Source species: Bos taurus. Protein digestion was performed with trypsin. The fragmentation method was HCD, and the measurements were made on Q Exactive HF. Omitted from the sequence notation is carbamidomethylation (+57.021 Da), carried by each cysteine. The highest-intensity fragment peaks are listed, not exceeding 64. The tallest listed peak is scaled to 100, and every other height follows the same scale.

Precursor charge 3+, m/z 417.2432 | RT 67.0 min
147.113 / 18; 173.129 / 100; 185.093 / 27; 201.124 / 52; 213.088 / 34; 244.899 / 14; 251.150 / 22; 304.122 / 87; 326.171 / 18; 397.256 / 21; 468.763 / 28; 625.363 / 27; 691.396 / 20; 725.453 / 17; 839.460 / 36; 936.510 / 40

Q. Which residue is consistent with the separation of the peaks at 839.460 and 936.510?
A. The match is proline (P): gap 97.050, residue mass 97.053.

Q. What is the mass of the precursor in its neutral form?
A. Mass (neutral) 1248.708 Da, computed as (m/z − 1.00728) × 3.

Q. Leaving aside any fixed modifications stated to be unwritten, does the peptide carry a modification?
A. None.

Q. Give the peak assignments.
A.
147.113  y1+
397.256  y3+
839.460  y7+
936.510  y8+
468.763  y8++
201.124  b2+
625.363  b6+
173.129  a2+
185.093  int PD-CO
213.088  int PD
251.150  int LH
326.171  int IPD

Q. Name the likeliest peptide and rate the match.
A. ISIPDVDLHLK
Reliability: 0.99

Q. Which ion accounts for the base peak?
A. It is a2+ at m/z 173.129: the first 2 residues (IS), charge 1+, minus CO.

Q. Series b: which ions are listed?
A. b2 and b6.